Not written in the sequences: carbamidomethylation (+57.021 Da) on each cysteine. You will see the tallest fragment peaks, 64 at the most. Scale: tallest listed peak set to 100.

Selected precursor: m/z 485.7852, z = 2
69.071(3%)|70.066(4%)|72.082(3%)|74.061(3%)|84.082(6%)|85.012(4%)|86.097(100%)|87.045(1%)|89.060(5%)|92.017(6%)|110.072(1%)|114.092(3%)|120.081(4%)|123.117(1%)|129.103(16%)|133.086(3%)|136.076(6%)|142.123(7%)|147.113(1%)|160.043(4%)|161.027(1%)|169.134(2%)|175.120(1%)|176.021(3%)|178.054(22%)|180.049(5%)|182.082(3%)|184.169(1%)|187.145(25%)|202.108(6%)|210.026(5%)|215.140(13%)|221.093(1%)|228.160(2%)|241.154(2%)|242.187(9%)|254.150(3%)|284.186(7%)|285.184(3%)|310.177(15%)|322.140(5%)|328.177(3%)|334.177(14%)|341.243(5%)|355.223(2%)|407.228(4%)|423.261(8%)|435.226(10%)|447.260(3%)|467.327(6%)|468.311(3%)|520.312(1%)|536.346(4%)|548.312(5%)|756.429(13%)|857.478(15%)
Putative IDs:
- ITGYIIKY, 99%
Mods: none | Chemical formula: C48H75N9O12 | Share of listed intensity explained: 64% | Backbone bonds with an ion: 6 of 7 | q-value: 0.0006 | Order not shown by the fragments: G3-Y4
Identified fragments: y(1) 182.082, y(2) 310.177, y(3) 423.261, y(4) 536.346, y(6) 756.429, y(7) 857.478, b(2) 215.140, b(4) 435.226, b(5) 548.312, b(3)-H2O 254.150, a(2) 187.145, a(4) 407.228, a(5) 520.312, GY internal 221.093, IK internal 242.187, TGY internal 322.140, GYI internal 334.177, GYII internal 447.260, imm(T) 74.061, imm(K-NH3) 84.082, imm(L/I) 86.097, imm(Y) 136.076

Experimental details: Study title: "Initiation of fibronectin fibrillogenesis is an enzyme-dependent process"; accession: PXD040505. The origin of the sample is Homo sapiens. The peptides come from proteins digested with trypsin. Fragmentation by HCD.